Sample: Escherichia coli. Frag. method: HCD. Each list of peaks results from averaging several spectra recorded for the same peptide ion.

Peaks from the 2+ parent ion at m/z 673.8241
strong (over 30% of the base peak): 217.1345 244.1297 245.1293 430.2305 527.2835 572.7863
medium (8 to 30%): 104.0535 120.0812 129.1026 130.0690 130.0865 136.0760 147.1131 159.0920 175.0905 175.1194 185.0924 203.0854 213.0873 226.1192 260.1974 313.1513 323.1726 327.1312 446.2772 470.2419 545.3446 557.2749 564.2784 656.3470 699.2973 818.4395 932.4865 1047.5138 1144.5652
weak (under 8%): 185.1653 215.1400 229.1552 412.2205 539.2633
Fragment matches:
147.1131	y1
260.1974	y2
446.2772	y3
545.3446	y4
818.4395	y7
932.4865	y8
1047.5138	y9
1144.5652	y10
572.7863	y10++
203.0854	b2
129.1026	y1-H2O
130.0865	y1-NH3
564.2784	y10-NH3++
175.0905	a2
327.1312	int PDN
104.0535	imm(M)
159.0920	imm(W)
Top candidate: MAPDNGSEVWLK
Estimated confidence: almost certain
Modified residues: none
Molecular formula: C59H91N15O19S
Calculated mass: 1345.6336 Da
Intensity explained: 36%